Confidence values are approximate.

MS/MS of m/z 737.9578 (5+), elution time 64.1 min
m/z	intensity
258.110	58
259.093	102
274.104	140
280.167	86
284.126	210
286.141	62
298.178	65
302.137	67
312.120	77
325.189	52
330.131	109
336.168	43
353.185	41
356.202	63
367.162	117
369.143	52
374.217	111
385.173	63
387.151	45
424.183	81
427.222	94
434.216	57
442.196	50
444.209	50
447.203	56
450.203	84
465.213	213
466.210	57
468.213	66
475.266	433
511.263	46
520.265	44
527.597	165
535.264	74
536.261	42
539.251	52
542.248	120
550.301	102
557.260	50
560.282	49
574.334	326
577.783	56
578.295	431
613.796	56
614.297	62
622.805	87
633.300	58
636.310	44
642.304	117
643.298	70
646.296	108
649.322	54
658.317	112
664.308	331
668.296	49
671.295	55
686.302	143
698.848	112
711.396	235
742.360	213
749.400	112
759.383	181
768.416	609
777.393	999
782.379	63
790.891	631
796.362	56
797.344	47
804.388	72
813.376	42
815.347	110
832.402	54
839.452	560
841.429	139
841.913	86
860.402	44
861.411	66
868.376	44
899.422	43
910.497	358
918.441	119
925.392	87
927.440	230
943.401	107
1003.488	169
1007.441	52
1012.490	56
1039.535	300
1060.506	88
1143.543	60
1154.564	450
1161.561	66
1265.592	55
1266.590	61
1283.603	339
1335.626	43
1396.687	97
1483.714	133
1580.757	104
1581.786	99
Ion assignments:
- y3, 374.217
- y4, 475.266
- y5, 574.334
- y6, 711.396
- y6²⁺, 356.202
- y7, 768.416
- y8, 839.452
- y9, 910.497
- y10, 1039.535
- y10²⁺, 520.265
- y11, 1154.564
- y11²⁺, 577.783
- y12, 1283.603
- y12²⁺, 642.304
- y13, 1396.687
- y13²⁺, 698.848
- y14, 1483.714
- y14²⁺, 742.360
- y15, 1580.757
- y15²⁺, 790.891
- y15³⁺, 527.597
- y18²⁺, 927.440
- y20²⁺, 1012.490
- b4, 434.216
- b5, 535.264
- b6, 664.308
- b7, 777.393
- b9, 1003.488
- b10, 1060.506
- b11, 1161.561
- b15²⁺, 796.362
- b17²⁺, 860.402
- b25²⁺, 1266.590
- y10-H2O²⁺, 511.263
- y12-H2O, 1265.592
- y12-H2O²⁺, 633.300
- y15-NH3²⁺, 782.379
- y16-H2O²⁺, 832.402
- y18-H2O²⁺, 918.441
- b6-H2O, 646.296
- b7-H2O, 759.383
- b11-H2O, 1143.543
- b12-H2O²⁺, 622.805
- b13-H2O²⁺, 658.317
- a6, 636.310
- a7, 749.400
- int(EAG), 258.110
- int(EE), 259.093
- int(GDT), 274.104
- int(PSL-H2O), 280.167
- int(PEG), 284.126
- int(IGD), 286.141
- int(PSL), 298.178
- int(TAE), 302.137
- int(AEE-H2O), 312.120
- int(AEE), 330.131
- int(PHT), 336.168
- int(PEGT), 385.173
- int(EEAG), 387.151
- int(PSLE), 427.222
- int(PHTE), 465.213
- int(PSLED), 542.248
- int(PEGTTA), 557.260
- int(PHTEI), 578.295
- int(PSLEDE), 671.295
Best candidate: AQPHTEIPEGTTAEEAGIGDTPSLEDEAAGHVTQAR (confidence 99%)
Modified residues: none; Formula: C153H241N45O61; Theoretical neutral mass: 3684.7140 Da; Share of listed intensity explained: 82%; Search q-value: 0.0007; Taxon: Homo sapiens; Termini: one end was not made by the enzyme; Order not shown by the fragments: A1-H4, P8-E9, T12-E15, G19-T21, Q34-R36

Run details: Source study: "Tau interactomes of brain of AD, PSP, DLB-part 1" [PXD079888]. Sample from Homo sapiens. Sample details: material: postmortem brain; clinical group: progressive supranuclear palsy; treatment: pull-down with T18 anti-misfolded tau antibody. Proteolytic enzyme: trypsin. The instrument was Q Exactive, and the fragmentation method was HCD.